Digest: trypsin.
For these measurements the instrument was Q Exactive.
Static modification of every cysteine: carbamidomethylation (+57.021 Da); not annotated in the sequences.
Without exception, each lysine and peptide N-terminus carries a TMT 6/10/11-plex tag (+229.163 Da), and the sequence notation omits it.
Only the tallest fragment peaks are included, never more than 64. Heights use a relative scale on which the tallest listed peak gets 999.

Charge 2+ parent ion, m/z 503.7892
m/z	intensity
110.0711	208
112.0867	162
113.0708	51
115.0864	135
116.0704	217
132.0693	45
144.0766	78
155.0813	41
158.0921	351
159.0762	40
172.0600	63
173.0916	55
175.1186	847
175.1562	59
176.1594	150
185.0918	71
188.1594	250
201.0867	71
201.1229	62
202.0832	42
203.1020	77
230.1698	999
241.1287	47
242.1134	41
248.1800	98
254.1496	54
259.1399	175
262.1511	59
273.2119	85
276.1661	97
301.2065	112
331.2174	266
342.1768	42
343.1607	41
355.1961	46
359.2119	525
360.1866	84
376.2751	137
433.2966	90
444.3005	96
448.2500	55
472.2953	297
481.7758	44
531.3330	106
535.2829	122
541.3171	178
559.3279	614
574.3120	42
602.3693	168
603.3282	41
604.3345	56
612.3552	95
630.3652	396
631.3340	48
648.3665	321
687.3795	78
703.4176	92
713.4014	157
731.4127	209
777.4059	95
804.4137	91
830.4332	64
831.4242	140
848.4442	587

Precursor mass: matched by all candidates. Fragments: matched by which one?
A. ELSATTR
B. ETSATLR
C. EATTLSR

The answer is ELSATTR, option A. Count of matched b and y ions: 10 for A, 3 for B and 4 for C.

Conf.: 0.99
Peak assignments: [(175.1186, "y(1)"), (276.1661, "y(2)"), (448.2500, "y(4)"), (535.2829, "y(5)"), (648.3665, "y(6)"), (359.2119, "b(1)"), (472.2953, "b(2)"), (559.3279, "b(3)"), (630.3652, "b(4)"), (731.4127, "b(5)"), (158.0921, "y(1)-NH3"), (259.1399, "y(2)-NH3"), (360.1866, "y(3)-NH3"), (631.3340, "y(6)-NH3"), (541.3171, "b(3)-H2O"), (612.3552, "b(4)-H2O"), (713.4014, "b(5)-H2O"), (331.2174, "a(1)"), (444.3005, "a(2)"), (531.3330, "a(3)"), (602.3693, "a(4)"), (703.4176, "a(5)"), (155.0813, "internal AT-H2O"), (159.0762, "internal SA"), (173.0916, "internal AT"), (185.0918, "internal TT-H2O"), (201.1229, "internal LS"), (203.1020, "internal TT"), (112.0867, "immonium R-NH3"), (230.1698, "cleaved tag")]